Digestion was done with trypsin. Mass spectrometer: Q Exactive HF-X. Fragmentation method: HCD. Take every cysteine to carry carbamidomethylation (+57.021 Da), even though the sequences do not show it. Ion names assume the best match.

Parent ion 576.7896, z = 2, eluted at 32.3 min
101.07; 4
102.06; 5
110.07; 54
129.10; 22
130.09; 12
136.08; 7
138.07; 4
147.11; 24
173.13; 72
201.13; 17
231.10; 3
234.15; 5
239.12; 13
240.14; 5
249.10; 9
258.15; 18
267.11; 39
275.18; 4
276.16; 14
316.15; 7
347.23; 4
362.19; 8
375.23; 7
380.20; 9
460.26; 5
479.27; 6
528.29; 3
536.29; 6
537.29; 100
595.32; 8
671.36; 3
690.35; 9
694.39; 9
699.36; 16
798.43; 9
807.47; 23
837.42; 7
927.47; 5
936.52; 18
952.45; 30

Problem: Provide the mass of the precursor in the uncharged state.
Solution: Take the m/z, subtract 1.00728, multiply what remains by 2, and you get 1151.565 Da.

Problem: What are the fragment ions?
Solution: y1+ at 147.11, y2+ at 275.18, y4+ at 460.26, y6+ at 690.35, y7+ at 837.42, y8+ at 952.45, b2+ at 201.13, b3+ at 316.15, y1-H2O+ at 129.10, y1-NH3+ at 130.09, y2-NH3+ at 258.15, a2+ at 173.13, immonium Q at 101.07, immonium E at 102.06

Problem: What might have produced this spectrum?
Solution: TVDFTENAQK
Assignment confidence: 0.99